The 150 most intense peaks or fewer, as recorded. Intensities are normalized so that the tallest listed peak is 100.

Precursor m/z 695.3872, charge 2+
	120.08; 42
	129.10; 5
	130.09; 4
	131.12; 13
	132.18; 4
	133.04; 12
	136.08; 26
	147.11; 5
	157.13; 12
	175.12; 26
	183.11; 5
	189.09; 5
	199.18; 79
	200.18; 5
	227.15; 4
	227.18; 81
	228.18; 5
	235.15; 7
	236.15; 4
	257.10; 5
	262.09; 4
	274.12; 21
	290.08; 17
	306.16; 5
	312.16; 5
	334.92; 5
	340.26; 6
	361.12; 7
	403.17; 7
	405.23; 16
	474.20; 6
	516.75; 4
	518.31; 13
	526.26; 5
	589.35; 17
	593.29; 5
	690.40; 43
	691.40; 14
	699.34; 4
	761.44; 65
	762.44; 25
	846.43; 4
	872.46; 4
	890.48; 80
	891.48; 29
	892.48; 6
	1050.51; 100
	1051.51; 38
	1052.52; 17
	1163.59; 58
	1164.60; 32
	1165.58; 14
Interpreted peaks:
mz,ion
133.04,imm(C(cam))
175.12,y1
199.18,a2
200.18,a2 isotope
227.18,b2
228.18,b2 isotope
262.09,int. C(+57.02)E-CO
274.12,int. LC(+57.02)
290.08,int. C(+57.02)E
306.16,y2
340.26,b3
361.12,int. C(+57.02)EA
403.17,int. LC(+57.02)E
405.23,y3
474.20,int. LC(+57.02)EA
516.75,y9-H2O++
518.31,y4
589.35,y5
690.40,y6
691.40,y6 isotope
761.44,y7
762.44,y7 isotope
872.46,b8
890.48,y8
891.48,y8 isotope
1050.51,y9
1051.51,y9 isotope
1052.52,y9 2nd isotope
1163.59,y10
1164.60,y10 isotope
Rank 1: LLLC(+57.02)EATAIVMR - firm, 99%
Modifications: carbamidomethylation on C4; Elemental formula: C60H108N16O17S2; Theoretical neutral mass: 1388.7520 Da; Error: +5.7 ppm; Matched intensity: 82%; Observed mass: 1388.760 Da

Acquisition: Sample species: Arabidopsis thaliana. The sample was digested using trypsin. Mass spectrometer: Q Exactive.